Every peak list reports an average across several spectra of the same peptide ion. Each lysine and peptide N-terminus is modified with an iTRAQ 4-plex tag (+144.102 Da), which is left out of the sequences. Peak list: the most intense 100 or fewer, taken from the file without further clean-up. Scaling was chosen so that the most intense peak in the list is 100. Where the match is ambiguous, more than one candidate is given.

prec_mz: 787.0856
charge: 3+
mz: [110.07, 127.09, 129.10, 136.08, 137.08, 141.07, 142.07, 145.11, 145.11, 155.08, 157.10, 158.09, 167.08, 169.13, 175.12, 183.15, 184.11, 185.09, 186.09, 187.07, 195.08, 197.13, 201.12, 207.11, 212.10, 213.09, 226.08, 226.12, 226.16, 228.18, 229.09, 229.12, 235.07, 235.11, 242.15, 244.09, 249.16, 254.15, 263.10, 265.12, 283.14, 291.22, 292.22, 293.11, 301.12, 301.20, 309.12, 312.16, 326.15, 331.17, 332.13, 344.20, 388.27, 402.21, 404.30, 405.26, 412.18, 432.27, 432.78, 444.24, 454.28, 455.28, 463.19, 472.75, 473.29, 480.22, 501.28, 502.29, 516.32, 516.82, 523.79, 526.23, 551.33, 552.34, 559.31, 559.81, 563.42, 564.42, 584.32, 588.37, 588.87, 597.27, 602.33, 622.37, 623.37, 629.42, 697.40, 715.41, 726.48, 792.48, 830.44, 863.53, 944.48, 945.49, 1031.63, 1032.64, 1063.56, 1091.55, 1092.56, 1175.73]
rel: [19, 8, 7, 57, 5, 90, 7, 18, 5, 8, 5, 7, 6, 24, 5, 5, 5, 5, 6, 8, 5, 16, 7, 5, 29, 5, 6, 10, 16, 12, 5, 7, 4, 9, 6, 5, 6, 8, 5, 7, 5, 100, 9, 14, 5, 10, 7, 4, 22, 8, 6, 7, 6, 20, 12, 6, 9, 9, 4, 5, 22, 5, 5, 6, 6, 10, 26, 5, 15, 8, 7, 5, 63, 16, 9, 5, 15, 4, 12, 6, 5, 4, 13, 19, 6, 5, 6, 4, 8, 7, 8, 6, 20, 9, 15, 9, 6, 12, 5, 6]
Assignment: ADAVTLDGGFIYEAGLAPYK
ID confidence: very strong, 99%
PTMs: only the fixed ones
Chemical formula: C104[13C]6H167N23[15N]2O32
Cleavages seen: 13 of 19
Stretches of unproven order: A1-D2, I11-A14, G15-L16
Annotation:
mz,ion
136.08,imm. Y
137.08,imm. Y isotope
145.11,intact tag
242.15,internal-AGL
291.22,y1
292.22,y1 isotope
331.17,b2
402.21,b3
454.28,y2
455.28,y2 isotope
473.29,a4
501.28,b4
502.29,b4 isotope
551.33,y3
552.34,y3 isotope
584.32,b5-H2O
602.33,b5
622.37,y4
623.37,y4 isotope
697.40,b6-H2O
715.41,b6
792.48,y6
830.44,b7
944.48,b9
945.49,b9 isotope
1063.56,y19-H2O++
1091.55,b10
1092.56,b10 isotope

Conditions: The sample was sourced from Plasmodium falciparum. The fragments were produced by HCD.